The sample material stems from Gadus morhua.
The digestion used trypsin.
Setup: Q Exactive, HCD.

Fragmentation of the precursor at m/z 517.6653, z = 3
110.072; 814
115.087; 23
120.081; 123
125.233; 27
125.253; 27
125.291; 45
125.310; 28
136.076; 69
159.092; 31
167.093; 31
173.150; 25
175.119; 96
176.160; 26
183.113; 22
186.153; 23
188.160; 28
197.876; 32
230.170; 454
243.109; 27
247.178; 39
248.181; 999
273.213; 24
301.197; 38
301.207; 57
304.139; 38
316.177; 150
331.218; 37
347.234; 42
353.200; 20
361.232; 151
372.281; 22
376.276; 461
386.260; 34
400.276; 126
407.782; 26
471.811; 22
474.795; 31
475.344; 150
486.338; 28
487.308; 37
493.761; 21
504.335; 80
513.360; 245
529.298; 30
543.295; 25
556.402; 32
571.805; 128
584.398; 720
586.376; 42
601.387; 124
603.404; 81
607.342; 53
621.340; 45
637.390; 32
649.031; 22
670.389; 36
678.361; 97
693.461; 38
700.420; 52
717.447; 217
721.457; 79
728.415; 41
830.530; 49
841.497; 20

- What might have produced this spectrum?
  (tmt)-AVIAHINQVK(tmt) (almost certain, 99%)

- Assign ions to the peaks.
  imm H 110.07, tag ion 230.17, internal-NQ 243.11, a1+ 273.21, b1+ 301.21, b5++ 361.23, a2+ 372.28, y1+ 376.28, b2+ 400.28, b7++ 474.80, y2+ 475.34, b3+ 513.36, a4+ 556.40, b4+ 584.40, y3-NH3+ 586.38, y3+ 603.40, a5+ 693.46, y4-NH3+ 700.42, y4+ 717.45, b5+ 721.46, y5+ 830.53

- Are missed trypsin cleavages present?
  Count: 0.